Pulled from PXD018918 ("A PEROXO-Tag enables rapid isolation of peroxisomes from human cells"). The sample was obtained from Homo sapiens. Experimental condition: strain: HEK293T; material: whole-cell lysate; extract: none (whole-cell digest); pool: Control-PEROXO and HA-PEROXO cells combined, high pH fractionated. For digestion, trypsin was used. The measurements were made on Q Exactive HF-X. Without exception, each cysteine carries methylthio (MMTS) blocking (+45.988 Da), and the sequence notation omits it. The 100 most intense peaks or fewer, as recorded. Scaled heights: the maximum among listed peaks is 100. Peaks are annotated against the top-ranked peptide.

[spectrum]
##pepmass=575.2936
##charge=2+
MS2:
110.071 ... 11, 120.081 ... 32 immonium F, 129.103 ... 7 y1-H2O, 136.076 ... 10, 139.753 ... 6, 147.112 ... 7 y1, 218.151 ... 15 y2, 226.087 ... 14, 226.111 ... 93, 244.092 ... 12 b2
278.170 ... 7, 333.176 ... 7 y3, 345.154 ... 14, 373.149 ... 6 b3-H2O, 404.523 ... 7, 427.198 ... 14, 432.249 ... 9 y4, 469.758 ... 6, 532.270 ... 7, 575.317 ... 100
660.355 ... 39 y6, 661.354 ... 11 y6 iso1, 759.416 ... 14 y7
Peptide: ENFVDIVDAK (very high)
Elemental formula: C51H80N12O18 | Theoretical neutral mass: 1148.5714 Da | Bond coverage: 7 of 9 | Protein: Cytochrome c oxidase assembly factor 1 homolog (COA1, Q9GZY4) | Organism: Homo sapiens | Measured neutral mass: 1148.573 Da | Residues whose order the peaks leave open: E1-N2, D5-I6